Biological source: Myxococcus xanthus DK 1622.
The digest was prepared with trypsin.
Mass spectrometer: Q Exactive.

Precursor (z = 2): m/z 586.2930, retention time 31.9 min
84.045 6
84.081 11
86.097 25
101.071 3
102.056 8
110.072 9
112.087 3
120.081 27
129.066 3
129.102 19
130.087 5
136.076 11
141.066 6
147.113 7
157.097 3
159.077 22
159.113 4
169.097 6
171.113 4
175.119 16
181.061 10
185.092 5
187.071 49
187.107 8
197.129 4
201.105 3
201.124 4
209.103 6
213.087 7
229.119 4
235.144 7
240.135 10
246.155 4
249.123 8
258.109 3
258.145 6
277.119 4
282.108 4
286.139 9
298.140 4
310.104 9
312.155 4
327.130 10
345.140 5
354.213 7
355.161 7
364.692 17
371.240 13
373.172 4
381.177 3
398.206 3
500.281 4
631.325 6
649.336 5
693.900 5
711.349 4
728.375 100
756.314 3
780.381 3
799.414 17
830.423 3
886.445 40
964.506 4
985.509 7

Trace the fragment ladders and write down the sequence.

With a charge of 2+, the precursor at m/z 586.2930 amounts to 1170.571 Da as a neutral molecule.

y ladder (C-terminus first), start = water + proton (19.018):
y1 175.119: +156.101 = R
y3 371.240: +196.121 = possibly P + V
y4 500.281: +129.041 = E
y5 631.325: +131.044 = M
y6 728.375: +97.050 = P
y7 799.414: +71.039 = A
y8 886.445: +87.031 = S
y9 985.509: +99.064 = V
Gap between the last y ion and the whole peptide (MH+): 186.07 = possibly W, or A + D, or E + G

The b-ion series, read from the N-terminus, with a start of 1.007 (one proton):
b(n) 187.071: +186.064 = possibly W, or A + D, or E + G
b(n) 286.139: +99.068 = V
b(n) 373.172: +87.033 = S

From these steps alone: <gap 186.064>VSAPME<gap 196.121>R.

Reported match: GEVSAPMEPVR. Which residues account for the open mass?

186.064: GE, 186.064 by calculation
196.121: PV, 196.121 by calculation
Total: 1170.570 Da calculated, 1170.571 Da from the precursor.

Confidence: secure, 99%
Peak assignments:
imm. E-H2O	84.045
imm. E	102.056
imm. R-NH3	112.087
a2	159.077
int(VS-CO)	159.113
int(AP)	169.097
y1	175.119
b2	187.071
int(VS)	187.107
int(PV)	197.129
int(EV-CO)	201.124
int(EV)	229.119
a3	258.145
b3	286.139
y3-NH3	354.213
b4-H2O	355.161
y6(2+)	364.692
y3	371.240
b4	373.172
y4	500.281
y5	631.325
y6-NH3	711.349
y6	728.375
y7	799.414
y8	886.445
y9	985.509